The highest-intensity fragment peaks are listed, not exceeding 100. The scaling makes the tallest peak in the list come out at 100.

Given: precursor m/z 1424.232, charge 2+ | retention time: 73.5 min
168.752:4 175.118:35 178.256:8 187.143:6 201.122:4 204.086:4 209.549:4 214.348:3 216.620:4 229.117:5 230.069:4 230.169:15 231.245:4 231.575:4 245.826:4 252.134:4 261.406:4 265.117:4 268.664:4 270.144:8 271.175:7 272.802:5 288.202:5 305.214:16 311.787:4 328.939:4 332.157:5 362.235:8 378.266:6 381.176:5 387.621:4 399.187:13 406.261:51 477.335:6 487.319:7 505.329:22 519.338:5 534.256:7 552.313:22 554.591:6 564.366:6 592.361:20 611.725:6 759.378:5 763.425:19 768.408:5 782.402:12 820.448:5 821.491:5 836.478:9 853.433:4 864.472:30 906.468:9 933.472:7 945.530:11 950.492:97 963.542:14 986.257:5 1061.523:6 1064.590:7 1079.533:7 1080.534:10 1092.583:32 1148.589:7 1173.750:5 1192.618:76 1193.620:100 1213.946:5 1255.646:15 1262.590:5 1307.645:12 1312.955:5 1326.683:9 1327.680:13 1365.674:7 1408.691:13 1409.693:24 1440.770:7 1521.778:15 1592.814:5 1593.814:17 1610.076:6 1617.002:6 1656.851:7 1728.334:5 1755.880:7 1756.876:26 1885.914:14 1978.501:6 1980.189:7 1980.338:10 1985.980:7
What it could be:
  (tmtpro)-TVSGNTVEYALTDLEPATEYTLR (prob. 99%)
Formula: C119[13C]7H200N28[15N]2O44; Matched intensity: 68%; Bonds covered: 19 of 22; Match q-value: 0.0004
Assigned peaks:
175.118 y1
288.202 y2
552.313 y4
782.402 y6
853.433 y7
950.492 y8
1079.533 y9
1192.618 y10
1307.645 y11
1408.691 y12
1521.778 y13
1592.814 y14
1755.880 y15
406.261 b1
505.329 b2
592.361 b3
763.425 b5
864.472 b6
963.542 b7
1092.583 b8
1255.646 b9
1326.683 b10
271.175 y2-NH3
933.472 y8-NH3
1061.523 y9-H2O
487.319 b2-H2O
945.530 b7-H2O
378.266 a1
477.335 a2
564.366 a3
836.478 a6
1064.590 a8
201.122 internal TV
229.117 internal VE
252.134 internal PAT-H2O
265.117 internal YT
270.144 internal PAT
399.187 internal EPAT
305.214 intact tag
1193.620 y10 M+1
1327.680 b10 M+1

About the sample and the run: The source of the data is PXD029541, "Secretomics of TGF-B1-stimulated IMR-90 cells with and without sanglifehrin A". The sample analysed here came from Homo sapiens. Sample conditions: strain: IMR-90; material: lung fibroblast culture supernatant (secretome); method: TMT multiplexed, Orbitrap Fusion Lumos; extract: tryptic peptides. Proteins were digested with trypsin.